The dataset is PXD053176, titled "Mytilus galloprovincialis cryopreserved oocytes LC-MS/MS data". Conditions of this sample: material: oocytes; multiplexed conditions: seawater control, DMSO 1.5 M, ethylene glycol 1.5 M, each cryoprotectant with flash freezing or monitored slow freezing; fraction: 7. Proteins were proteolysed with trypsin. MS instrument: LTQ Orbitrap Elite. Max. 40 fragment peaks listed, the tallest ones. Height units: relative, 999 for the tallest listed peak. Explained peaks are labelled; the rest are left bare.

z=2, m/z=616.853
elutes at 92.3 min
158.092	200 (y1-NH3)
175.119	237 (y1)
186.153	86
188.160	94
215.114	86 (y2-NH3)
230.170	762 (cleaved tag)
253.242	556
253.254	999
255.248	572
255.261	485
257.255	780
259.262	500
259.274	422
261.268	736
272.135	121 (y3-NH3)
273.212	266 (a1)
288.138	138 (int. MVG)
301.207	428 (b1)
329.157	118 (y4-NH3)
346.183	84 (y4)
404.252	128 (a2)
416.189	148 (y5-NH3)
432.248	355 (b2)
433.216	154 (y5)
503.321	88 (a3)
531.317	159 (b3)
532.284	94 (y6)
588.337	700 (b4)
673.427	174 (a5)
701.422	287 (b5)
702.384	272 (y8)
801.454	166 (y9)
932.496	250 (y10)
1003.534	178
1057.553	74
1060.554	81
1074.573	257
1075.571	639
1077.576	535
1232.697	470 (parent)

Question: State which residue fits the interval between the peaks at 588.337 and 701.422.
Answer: The residue mass of leucine or isoleucine (L/I) is 113.084, which matches the gap of 113.085.

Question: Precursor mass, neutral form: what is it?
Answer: The expression (m/z − 1.00728) × 2 evaluates to 1231.691 Da.

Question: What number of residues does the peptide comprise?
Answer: Its length is 11 residues.

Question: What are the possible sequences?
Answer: [TMT6plex]-AMVGIVSGGGR, 0.99

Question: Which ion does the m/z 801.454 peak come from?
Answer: m/z 801.454 is y9: the last 9 residues (VGIVSGGGR), charge 1+.

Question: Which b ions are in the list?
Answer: b1, b2, b3, b4 and b5.

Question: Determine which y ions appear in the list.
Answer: y1, y4, y5, y6, y8, y9 and y10.